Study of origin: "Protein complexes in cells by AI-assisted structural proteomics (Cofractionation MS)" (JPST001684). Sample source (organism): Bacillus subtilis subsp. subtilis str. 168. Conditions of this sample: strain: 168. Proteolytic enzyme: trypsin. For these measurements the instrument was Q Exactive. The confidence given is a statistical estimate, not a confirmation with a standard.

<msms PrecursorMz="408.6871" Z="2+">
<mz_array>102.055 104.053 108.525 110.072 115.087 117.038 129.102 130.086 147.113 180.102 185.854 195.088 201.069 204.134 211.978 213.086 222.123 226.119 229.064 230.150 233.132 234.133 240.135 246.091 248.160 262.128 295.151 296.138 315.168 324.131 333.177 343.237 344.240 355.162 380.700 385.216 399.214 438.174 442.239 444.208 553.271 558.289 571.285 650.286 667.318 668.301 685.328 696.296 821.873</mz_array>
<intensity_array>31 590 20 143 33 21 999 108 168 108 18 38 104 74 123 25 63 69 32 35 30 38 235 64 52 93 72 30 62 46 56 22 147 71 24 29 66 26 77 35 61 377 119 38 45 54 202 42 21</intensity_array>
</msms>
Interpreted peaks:
| m/z | ion |
|---|---|
| 147.113 | y1 |
| 248.160 | y2 |
| 385.216 | y3 |
| 442.239 | y4 |
| 571.285 | y5 |
| 685.328 | y6 |
| 246.091 | b2 |
| 129.102 | y1-H2O |
| 130.086 | y1-NH3 |
| 230.150 | y2-H2O |
| 553.271 | y5-H2O |
| 667.318 | y6-H2O |
| 668.301 | y6-NH3 |
| 229.064 | b2-NH3 |
| 296.138 | int. GHT |
| 324.131 | int. EGH |
| 438.174 | int. NEGH |
| 102.055 | immonium E |
| 104.053 | immonium M |
| 110.072 | immonium H |
Match: MNEGHTK
How sure: 0.99
Chemical formula: C32H53N11O12S
Calculated monoisotopic mass: 815.3596 Da
Precursor mass error: +0.1 ppm
Bond coverage: 6 of 6
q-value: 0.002
Protein match: Aspartate aminotransferase (aspB, P53001)
Organism: Bacillus subtilis
Precursor neutral mass: 815.360 Da
Peptide ends: one end was not made by the enzyme